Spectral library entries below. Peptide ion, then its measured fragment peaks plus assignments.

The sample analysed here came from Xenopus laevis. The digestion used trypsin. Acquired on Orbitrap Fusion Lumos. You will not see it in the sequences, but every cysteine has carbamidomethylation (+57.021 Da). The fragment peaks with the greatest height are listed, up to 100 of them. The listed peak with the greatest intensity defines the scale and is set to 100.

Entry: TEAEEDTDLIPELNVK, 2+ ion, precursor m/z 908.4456
  (101.070 : 2)
  (102.055 : 3) E immonium
  (119.048 : 2)
  (129.102 : 4) y1-H2O
  (130.086 : 5) y1-NH3
  (136.076 : 3)
  (140.070 : 4)
  (147.112 : 7) y1
  (149.041 : 2)
  (168.065 : 3)
  (173.092 : 10) internal-EA-CO
  (178.318 : 12)
  (185.092 : 6)
  (201.087 : 27) internal-EA
  (203.102 : 34) a2
  (210.212 : 2)
  (213.086 : 6) b2-H2O
  (217.081 : 3) internal-DT
  (227.102 : 13) internal-PE
  (231.097 : 69) b2
  (241.082 : 4) internal-EE-H2O
  (245.076 : 2) internal-ED
  (246.181 : 7) y2
  (254.747 : 2)
  (255.629 : 2)
  (259.092 : 4) internal-EE
  (284.124 : 7) b3-H2O
  (302.134 : 30) b3
  (314.134 : 3)
  (330.129 : 10) internal-EAE
  (330.168 : 4) internal-TDL
  (332.110 : 4) internal-DTD
  (340.186 : 9) internal-IPE
  (342.128 : 2)
  (343.197 : 4) y3-NH3
  (356.104 : 3)
  (360.223 : 21) y3
  (389.181 : 5)
  (403.181 : 5) a4
  (413.163 : 3) b4-H2O
  (431.177 : 13) b4
  (439.149 : 4)
  (443.141 : 4)
  (445.199 : 4)
  (454.230 : 20) internal-PELN
  (454.973 : 3)
  (455.220 : 3)
  (456.284 : 3) y4-NH3
  (461.150 : 3) internal-EDTD
  (473.308 : 16) y4
  (515.714 : 3)
  (525.303 : 9)
  (536.263 : 4)
  (540.278 : 3)
  (546.216 : 3)
  (553.297 : 15) internal-PELNV
  (554.177 : 3)
  (560.219 : 3) b5
  (572.185 : 3)
  (574.238 : 4)
  (590.198 : 3)
  (602.351 : 4) y5
  (657.244 : 6)
  (661.229 : 3)
  (675.253 : 4) b6
  (681.399 : 5) y6-H2O
  (682.376 : 5) y6-NH3
  (699.404 : 100) y6
  (703.284 : 4)
  (741.240 : 3)
  (812.489 : 12) y7
  (891.324 : 7) b8
  (925.572 : 4) y8
  (1004.415 : 3) b9
  (1040.600 : 5) y9
  (1141.644 : 5) y10
  (1256.673 : 6) y11
Confidence in the match: secure